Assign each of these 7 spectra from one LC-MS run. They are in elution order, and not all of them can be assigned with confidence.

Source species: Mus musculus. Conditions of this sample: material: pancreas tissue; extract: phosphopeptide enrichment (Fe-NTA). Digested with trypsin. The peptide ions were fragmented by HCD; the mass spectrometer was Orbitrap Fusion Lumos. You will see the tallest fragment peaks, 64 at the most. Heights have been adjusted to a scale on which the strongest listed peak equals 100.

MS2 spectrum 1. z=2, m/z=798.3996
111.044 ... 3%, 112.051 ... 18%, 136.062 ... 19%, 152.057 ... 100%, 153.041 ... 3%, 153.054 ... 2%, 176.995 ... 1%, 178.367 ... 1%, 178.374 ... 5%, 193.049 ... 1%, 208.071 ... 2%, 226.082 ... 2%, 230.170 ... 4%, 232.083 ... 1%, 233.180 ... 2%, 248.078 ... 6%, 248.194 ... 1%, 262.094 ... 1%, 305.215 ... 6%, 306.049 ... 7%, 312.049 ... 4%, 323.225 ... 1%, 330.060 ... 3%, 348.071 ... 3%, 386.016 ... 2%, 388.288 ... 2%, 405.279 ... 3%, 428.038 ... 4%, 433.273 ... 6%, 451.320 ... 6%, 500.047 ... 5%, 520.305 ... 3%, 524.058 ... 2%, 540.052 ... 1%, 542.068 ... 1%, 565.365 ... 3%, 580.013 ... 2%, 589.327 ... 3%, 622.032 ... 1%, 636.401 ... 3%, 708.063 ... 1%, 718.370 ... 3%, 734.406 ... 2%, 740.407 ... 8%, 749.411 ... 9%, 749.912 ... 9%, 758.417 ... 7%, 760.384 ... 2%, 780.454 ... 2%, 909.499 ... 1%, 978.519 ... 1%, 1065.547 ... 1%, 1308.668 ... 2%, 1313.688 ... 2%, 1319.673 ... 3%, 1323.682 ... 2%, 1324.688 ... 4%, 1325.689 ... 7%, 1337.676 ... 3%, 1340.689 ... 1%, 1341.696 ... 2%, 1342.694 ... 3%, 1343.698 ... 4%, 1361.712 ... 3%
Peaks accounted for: intact tag at 305.215, a1 at 405.279, b1 at 433.273, y1 at 451.320, b2 at 520.305, y2 at 565.365, b3-H3PO4 at 589.327, y3 at 636.401, b4-H3PO4 at 718.370, p-H3PO4++ at 749.411, p-H3PO4++ 13C at 749.912, y5 at 780.454, y6 at 909.499, y7-H3PO4 at 978.519, y8-H3PO4 at 1065.547
Assignment: [+304.2071]-QSS[+79.9663]EGSANK[+304.2071] - 90%

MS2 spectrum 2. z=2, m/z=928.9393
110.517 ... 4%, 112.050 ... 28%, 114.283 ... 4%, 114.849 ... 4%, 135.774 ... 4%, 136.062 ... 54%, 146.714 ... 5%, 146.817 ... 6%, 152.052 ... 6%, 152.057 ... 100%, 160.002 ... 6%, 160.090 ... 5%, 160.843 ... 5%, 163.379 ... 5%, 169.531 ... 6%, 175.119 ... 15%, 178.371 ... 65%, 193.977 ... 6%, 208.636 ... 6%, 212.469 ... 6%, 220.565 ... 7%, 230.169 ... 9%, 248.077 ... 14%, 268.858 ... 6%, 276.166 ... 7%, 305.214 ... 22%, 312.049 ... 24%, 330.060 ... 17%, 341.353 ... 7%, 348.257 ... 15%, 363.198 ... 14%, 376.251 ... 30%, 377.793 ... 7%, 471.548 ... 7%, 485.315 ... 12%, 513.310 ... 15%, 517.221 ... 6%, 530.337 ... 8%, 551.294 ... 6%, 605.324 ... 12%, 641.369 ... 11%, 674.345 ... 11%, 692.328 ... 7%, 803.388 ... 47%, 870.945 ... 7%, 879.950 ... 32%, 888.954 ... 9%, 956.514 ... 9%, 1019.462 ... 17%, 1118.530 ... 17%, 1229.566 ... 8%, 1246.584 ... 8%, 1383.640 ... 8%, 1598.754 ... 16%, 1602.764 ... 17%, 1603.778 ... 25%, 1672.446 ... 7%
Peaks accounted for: y1 at 175.119, y2 at 276.166, intact tag at 305.214, a1 at 348.257, y3 at 363.198, b1 at 376.251, a2 at 485.315, b2 at 513.310, y5 at 605.324, b3 at 641.369, y6-H3PO4 at 674.345, y12-H3PO4++ at 692.328, y7-H3PO4 at 803.388, p-H3PO4++ at 879.950, b6 at 956.514, y9-H3PO4 at 1019.462, y10-H3PO4 at 1118.530, y11-H3PO4 at 1246.584, y12-H3PO4 at 1383.640
Assignment: [+304.2071]-AHQVTDES[+79.9663]LESTR - 99%

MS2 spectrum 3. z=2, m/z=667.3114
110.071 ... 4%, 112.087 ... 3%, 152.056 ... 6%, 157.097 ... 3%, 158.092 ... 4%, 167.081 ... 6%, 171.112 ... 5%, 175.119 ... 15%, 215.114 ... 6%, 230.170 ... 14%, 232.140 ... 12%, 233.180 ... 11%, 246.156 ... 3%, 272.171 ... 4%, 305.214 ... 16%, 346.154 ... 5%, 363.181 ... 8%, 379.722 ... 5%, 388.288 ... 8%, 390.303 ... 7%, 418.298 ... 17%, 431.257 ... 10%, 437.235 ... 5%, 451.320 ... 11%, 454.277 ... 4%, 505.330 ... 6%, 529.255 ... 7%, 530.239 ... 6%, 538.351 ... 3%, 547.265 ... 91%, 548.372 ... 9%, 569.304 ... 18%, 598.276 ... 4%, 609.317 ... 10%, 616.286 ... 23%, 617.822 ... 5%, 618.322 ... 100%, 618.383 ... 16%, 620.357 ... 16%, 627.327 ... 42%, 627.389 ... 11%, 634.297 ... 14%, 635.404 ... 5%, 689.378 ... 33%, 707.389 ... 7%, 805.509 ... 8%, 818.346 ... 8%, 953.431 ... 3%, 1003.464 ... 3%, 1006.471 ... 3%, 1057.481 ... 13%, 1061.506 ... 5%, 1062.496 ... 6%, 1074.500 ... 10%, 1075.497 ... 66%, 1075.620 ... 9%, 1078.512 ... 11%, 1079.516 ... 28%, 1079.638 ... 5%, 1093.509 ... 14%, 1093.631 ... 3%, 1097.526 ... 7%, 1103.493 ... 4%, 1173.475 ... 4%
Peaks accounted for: imm R-NH3 at 112.087, y1-NH3 at 158.092, y1 at 175.119, y2-NH3 at 215.114, y2 at 232.140, intact tag at 305.214, y3-NH3 at 346.154, y3 at 363.181, a1 at 390.303, b1 at 418.298, b2 at 505.330, y5-H2O at 529.255, y5-NH3 at 530.239, y5 at 547.265, y6-H3PO4 at 616.286, p-H3PO4++ at 618.322, b3 at 620.357, b4-H3PO4 at 689.378, y8-H3PO4 at 818.346, b6-H2O at 953.431
Assignment: [+304.2071]-LSDS[+79.9663]PSMGR - 99%

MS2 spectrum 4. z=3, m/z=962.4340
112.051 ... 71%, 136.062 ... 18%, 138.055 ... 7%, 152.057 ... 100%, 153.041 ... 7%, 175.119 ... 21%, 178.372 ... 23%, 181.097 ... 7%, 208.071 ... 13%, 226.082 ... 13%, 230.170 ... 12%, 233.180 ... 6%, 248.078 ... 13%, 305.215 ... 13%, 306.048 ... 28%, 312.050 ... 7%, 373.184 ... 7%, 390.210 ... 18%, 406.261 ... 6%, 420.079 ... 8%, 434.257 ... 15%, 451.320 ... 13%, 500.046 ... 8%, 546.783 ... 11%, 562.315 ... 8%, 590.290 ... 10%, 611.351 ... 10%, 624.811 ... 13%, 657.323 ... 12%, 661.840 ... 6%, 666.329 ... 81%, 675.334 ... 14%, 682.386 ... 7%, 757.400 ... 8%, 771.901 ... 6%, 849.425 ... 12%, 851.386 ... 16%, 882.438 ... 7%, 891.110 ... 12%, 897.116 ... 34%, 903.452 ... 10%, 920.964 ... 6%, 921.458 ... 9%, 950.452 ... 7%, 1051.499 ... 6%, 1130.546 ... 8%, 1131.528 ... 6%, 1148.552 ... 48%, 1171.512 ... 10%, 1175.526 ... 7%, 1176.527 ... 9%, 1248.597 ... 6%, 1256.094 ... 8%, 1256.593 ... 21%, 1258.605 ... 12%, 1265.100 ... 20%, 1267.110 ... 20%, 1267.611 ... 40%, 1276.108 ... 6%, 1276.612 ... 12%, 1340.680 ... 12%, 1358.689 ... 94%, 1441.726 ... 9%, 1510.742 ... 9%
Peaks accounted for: y1 at 175.119, intact tag at 305.215, y3-NH3 at 373.184, y3 at 390.210, a1 at 406.261, b1 at 434.257, b7++ at 546.783, b2 at 562.315, y5 at 590.290, b9-H3PO4++ at 624.811, b5 at 849.425, y8 at 851.386, y9 at 950.452, y10 at 1051.499, y11-H2O at 1130.546, y11-NH3 at 1131.528, y11 at 1148.552, y13-H2O at 1340.680, y13 at 1358.689, y14-H3PO4 at 1441.726
Assignment: [+304.2071]-EQGTESRSS[+79.9663]T[+79.9663]PLPTVSSSAENTR - 60% / [+304.2071]-EQGTESRS[+79.9663]ST[+79.9663]PLPTVSSSAENTR - 25% / [+304.2071]-EQGTES[+79.9663]RSST[+79.9663]PLPTVSSSAENTR - 10%
The peaks do not settle the modification site.

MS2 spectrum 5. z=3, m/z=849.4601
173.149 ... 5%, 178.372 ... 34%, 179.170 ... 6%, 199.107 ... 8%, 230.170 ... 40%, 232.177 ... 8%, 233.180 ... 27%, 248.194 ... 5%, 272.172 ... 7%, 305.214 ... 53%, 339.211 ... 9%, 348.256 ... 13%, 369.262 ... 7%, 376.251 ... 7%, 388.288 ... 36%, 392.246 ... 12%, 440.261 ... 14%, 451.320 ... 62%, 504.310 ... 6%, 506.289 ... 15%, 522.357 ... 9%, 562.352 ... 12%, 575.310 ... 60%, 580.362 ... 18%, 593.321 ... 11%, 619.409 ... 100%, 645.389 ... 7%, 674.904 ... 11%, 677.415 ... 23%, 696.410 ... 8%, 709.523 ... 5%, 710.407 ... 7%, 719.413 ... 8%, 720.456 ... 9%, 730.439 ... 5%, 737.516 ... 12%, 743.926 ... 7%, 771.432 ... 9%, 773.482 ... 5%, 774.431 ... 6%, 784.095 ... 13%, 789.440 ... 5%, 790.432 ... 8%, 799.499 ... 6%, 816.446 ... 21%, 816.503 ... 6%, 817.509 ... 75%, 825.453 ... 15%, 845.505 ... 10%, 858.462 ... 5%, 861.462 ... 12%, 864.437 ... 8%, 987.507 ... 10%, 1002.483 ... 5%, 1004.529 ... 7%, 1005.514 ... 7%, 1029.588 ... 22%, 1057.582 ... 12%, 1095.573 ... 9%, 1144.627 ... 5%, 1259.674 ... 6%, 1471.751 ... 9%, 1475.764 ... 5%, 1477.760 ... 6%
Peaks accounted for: int. PT at 199.107, intact tag at 305.214, b1 at 392.246, y1 at 451.320, b2 at 506.289, y2 at 522.357, int. EK[+304.2071] at 562.352, b3-H2O at 575.310, b3 at 593.321, y3 at 619.409, int. K[+304.2071]PD at 645.389, b8-H3PO4++ at 710.407, y4 at 720.456, b5-H2O at 771.432, int. EK[+304.2071]PD at 774.431, b5 at 789.440, y5-H2O at 799.499, b10-H3PO4++ at 816.446, y5 at 817.509, b6-H3PO4 at 858.462, b7-H3PO4 at 987.507, y7 at 1029.588
Assignment: [+304.2071]-SNSPVS[+79.9663]EK[+304.2071]PDPTPAK[+304.2071] - 70% / [+304.2071]-SNS[+79.9663]PVSEK[+304.2071]PDPTPAK[+304.2071] - 30%
The peaks do not settle the modification site.

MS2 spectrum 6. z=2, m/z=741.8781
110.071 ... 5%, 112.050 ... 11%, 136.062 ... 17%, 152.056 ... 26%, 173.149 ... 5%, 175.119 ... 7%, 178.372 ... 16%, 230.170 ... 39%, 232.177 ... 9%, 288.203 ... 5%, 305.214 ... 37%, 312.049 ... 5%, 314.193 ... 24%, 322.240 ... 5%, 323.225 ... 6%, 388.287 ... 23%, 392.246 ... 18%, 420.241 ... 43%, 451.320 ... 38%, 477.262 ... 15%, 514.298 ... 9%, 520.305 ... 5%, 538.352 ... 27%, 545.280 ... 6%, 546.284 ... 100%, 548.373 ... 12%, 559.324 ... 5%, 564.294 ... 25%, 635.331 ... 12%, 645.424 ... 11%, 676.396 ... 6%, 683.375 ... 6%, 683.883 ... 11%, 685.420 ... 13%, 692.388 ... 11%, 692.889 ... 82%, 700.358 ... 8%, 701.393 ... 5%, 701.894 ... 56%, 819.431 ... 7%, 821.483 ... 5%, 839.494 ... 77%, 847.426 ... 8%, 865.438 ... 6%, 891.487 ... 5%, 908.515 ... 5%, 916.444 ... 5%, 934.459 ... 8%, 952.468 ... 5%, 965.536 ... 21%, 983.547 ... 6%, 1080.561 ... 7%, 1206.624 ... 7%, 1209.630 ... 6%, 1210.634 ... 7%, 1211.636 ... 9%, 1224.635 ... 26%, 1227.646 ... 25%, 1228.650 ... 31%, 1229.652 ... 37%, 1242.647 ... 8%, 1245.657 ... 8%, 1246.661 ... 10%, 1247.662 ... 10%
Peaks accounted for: intact tag at 305.214, a1 at 392.246, b1 at 420.241, y1 at 451.320, b2 at 477.262, y2 at 538.352, b3-H3PO4 at 546.284, y3 at 685.420, p-H3PO4++ at 692.889, b5-H3PO4 at 700.358, y5-H2O at 821.483, y5 at 839.494, b6-H3PO4 at 847.426, y6-H3PO4 at 908.515, b7-H3PO4 at 934.459, y7-H3PO4 at 965.536
Assignment: [+304.2071]-DGS[+79.9663]PGFSK[+304.2071] - 99%

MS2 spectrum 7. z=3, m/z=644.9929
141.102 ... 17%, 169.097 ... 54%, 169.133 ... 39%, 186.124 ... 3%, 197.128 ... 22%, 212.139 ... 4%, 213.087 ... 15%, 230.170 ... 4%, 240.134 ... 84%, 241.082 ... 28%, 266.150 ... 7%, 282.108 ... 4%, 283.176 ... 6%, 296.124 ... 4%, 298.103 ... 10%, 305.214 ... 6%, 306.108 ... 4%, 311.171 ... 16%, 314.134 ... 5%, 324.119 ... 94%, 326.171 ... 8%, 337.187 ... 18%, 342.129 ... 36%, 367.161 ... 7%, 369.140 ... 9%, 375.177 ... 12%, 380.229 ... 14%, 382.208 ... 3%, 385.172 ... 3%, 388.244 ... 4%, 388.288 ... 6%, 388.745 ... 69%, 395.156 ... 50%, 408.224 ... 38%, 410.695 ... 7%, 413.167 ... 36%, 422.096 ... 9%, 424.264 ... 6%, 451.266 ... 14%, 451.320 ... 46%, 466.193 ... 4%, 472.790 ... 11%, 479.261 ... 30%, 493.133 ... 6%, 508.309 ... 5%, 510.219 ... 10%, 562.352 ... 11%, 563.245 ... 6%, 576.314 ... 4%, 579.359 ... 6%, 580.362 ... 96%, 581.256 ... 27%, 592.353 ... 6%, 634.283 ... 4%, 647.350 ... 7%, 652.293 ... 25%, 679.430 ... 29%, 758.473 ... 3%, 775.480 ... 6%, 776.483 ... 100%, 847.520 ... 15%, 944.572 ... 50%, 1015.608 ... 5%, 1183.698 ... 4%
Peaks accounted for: int. AP-CO at 141.102, int. AP at 169.097, int. PV-CO at 169.133, int. PV at 197.128, int. APA at 240.134, b2-H3PO4 at 241.082, int. PAP at 266.150, intact tag at 305.214, int. APAA at 311.171, int. PVE at 326.171, int. PAAP at 337.187, b3-H3PO4 at 342.129, y4-NH3++ at 380.229, y4++ at 388.745, int. PAAPA at 408.224, b4-H3PO4 at 413.167, b3-H2O at 422.096, y5++ at 424.264, y1 at 451.320, y6++ at 472.790, int. PAAPAA at 479.261, b4-H2O at 493.133, y7++ at 508.309, b5-H3PO4 at 510.219, y2-H2O at 562.352, y2 at 580.362, b6-H3PO4 at 581.256, y9++ at 592.353, b7-H3PO4 at 652.293, y3 at 679.430, y4-H2O at 758.473, y4 at 776.483, y5 at 847.520, y6 at 944.572, y7 at 1015.608, y9 at 1183.698
Assignment: [+42.0106]-S[+79.9663]ETAPAAPAAPAPVEK[+304.2071] - 95%